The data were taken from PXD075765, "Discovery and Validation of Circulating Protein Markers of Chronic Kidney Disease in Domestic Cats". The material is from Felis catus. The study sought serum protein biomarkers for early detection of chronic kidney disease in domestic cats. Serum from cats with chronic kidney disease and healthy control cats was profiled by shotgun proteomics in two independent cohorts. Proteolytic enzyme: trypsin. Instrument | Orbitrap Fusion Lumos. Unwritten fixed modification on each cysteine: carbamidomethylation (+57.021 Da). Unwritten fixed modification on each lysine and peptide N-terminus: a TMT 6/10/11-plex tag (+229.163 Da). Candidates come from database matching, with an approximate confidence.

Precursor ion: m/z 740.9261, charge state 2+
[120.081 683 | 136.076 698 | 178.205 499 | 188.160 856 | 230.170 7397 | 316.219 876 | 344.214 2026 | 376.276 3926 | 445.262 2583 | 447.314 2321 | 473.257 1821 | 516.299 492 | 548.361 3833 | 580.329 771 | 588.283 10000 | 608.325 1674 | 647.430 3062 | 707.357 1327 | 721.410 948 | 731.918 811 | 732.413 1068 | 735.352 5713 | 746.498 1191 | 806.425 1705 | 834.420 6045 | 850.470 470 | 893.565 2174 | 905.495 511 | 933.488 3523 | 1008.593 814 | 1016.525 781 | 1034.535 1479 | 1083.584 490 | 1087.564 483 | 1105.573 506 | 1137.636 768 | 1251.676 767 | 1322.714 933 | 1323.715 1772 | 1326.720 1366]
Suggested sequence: NEDFVVTAK (firm, 99%)
Share of listed intensity explained: 85%
Bonds covered: 8 of 8
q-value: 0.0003
Organism: Felis catus
Order not fixed by the main ion series: none
Ions assigned: [(120.081, "imm(F)"), (230.170, "cleaved tag"), (316.219, "a1"), (344.214, "b1"), (376.276, "y1"), (445.262, "a2"), (447.314, "y2"), (473.257, "b2"), (548.361, "y3"), (588.283, "b3"), (647.430, "y4"), (707.357, "a4"), (731.918, "prec-H2O++"), (732.413, "prec-NH3++"), (735.352, "b4"), (746.498, "y5"), (806.425, "a5"), (834.420, "b5"), (893.565, "y6"), (905.495, "a6"), (933.488, "b6"), (1008.593, "y7"), (1016.525, "b7-H2O"), (1034.535, "b7"), (1087.564, "b8-H2O"), (1105.573, "b8"), (1137.636, "y8")]